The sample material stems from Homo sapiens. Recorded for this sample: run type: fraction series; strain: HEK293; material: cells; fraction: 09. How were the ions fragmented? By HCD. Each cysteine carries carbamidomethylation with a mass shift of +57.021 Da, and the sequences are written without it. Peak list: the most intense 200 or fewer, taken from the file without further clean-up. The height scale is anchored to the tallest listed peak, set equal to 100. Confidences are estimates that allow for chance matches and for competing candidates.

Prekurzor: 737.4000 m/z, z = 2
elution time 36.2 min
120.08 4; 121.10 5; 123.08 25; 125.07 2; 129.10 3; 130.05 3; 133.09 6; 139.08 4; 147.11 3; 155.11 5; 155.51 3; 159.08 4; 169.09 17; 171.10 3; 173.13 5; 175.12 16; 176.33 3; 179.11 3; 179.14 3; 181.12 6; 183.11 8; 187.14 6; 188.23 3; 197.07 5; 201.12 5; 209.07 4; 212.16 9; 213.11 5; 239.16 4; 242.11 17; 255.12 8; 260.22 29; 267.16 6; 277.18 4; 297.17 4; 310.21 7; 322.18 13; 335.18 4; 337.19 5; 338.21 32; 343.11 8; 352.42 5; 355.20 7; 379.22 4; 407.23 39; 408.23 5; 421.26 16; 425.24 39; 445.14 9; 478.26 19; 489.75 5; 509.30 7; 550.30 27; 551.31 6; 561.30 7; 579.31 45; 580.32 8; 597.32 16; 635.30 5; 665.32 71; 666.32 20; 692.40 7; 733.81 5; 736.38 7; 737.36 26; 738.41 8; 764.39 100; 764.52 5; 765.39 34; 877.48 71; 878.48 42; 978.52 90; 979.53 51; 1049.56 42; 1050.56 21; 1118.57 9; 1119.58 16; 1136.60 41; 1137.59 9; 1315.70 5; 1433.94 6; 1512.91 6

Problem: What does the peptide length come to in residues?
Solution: The peptide has 13 residues.

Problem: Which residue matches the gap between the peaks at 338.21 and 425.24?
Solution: The separation is 87.03, consistent with serine (S) at residue mass 87.03.

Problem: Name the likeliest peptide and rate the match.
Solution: [Gln->pyro-Glu]-QLLSATLVDEVFR [secure]

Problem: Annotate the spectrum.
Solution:
mz,ion
175.12,y1 +R
322.18,y2 +F
421.26,y3 +V
550.30,y4 +E
665.32,y5 +D
764.39,y6 +V
877.48,y7 +L
978.52,y8 +T
1049.56,y9 +A
1136.60,y10 +S
338.21,b3 +[Gln->pyro-Glu]-QLL
425.24,b4 +S
597.32,b6 +AT
1118.57,y10-H2O
1119.58,y10-NH3
407.23,b4-H2O
478.26,b5-H2O
579.31,b6-H2O
692.40,b7-H2O
310.21,a3
159.08,internal-SA
173.13,internal-LS-CO
183.11,internal-LS-H2O
201.12,internal-LS
120.08,Imm-F
408.23,b4-H2O+i
551.31,y4+i
580.32,b6-H2O+i
666.32,y5+i
765.39,y6+i
878.48,y7+i
979.53,y8+i
1050.56,y9+i

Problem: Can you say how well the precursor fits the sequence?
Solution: Compared with the calculated m/z (737.4010), the error amounts to -1.4 ppm.